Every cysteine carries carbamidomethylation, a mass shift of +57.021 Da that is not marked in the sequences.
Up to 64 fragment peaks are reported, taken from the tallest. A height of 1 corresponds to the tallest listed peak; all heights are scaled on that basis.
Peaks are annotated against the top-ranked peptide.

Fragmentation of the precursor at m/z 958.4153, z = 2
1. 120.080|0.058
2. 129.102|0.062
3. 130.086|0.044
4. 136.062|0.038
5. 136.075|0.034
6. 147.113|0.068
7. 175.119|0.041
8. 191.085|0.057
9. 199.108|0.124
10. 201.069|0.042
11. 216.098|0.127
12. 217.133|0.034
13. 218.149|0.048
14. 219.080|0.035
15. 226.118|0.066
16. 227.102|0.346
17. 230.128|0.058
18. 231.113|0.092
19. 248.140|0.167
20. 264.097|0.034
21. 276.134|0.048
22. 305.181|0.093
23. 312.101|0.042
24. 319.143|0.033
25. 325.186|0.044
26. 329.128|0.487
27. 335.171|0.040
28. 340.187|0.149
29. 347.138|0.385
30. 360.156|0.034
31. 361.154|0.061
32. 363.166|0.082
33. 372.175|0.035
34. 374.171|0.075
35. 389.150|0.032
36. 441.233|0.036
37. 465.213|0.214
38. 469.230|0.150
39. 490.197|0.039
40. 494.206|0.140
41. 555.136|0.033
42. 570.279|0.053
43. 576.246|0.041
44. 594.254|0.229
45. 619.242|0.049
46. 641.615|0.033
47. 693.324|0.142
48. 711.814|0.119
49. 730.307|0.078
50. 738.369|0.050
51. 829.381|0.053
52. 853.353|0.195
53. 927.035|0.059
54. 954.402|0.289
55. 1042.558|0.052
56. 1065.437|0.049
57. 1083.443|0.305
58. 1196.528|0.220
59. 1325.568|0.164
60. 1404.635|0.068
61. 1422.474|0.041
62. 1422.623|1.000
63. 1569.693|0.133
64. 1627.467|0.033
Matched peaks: y1 = 147.113; y2 = 218.149; y3 = 305.181; y4 = 465.213; y5 = 594.254; y6 = 693.324; y7 = 853.353; y8 = 954.402; y9 = 1083.443; y10 = 1196.528; y11 = 1325.568; y12 = 1422.623; y12 2+ = 711.814; y13 = 1569.693; b2 = 219.080; b3 = 347.138; b4 = 494.206; y1-H2O = 129.102; y1-NH3 = 130.086; y5-H2O = 576.246; y9-H2O = 1065.437; b2-H2O = 201.069; b3-H2O = 329.128; a2 = 191.085; a3 = 319.143; int(PE-CO) = 199.108; int(SQ) = 216.098; int(PE) = 227.102; int(QF-CO) = 248.140; int(QF) = 276.134; int(PEI) = 340.187; int(TCV) = 361.154; int(SQF) = 363.166; int(EIE) = 372.175; int(FPE) = 374.171; int(CVE) = 389.150; int(PEIE) = 469.230; int(ETCV) = 490.197; int(PEIET) = 570.279; int(PEIETC) = 730.307; Imm-F = 120.080
Proposed peptide: MSQFPEIETCVECSAK - 99%
Mods: only the fixed ones
Mass error: -0.1 ppm
Intensity explained: 85%
Bonds covered: 14 of 15
Source protein: Mitochondrial Rho GTPase 2 (RHOT2, Q8IXI1)
Residues: 135-150
Protein's organism: Homo sapiens
Precursor neutral mass: 1914.816 Da

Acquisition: Source organism: Homo sapiens. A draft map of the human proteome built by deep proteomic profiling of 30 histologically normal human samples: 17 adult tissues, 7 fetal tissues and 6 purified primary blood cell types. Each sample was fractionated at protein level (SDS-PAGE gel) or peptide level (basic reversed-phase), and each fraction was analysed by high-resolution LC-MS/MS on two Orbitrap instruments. Recorded for this sample: clinical group: histologically normal; time: adult; material: monocytes; extract: basic reversed-phase peptide fractionation; method: basic reversed-phase fractionation, LTQ Orbitrap Elite; fraction: 17. Acquired with HCD fragmentation.